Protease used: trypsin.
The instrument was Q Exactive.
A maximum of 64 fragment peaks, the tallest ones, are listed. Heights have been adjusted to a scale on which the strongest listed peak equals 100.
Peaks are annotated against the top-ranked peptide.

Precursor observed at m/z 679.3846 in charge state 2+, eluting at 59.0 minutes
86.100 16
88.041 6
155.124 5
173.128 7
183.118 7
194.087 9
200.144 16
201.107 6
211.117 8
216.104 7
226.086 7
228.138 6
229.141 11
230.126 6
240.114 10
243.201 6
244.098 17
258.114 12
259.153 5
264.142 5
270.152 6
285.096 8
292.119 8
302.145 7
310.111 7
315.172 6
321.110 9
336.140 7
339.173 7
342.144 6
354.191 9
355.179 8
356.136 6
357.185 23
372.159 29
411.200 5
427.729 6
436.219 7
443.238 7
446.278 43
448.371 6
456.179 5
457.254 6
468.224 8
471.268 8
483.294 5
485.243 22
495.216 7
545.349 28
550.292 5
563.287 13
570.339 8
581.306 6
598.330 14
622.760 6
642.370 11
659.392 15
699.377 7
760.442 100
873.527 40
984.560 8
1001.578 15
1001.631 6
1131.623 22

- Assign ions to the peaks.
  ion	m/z
y4	446.278
y5	545.349
y6	659.392
y7	760.442
y8	873.527
b2	228.138
b3	357.185
b4	485.243
b5	598.330
b6	699.377
y6-NH3	642.370
y9-NH3	984.560
b3-H2O	339.173
b5-NH3	581.306
a2	200.144
a4	457.254
a5	570.339
int(TN)	216.104
int(NE-H2O)	226.086
int(NE)	244.098
int(EQ)	258.114
int(TNV)	315.172
int(NEQ)	372.159

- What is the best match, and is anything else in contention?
  INEQITNVASIR - confident, 99%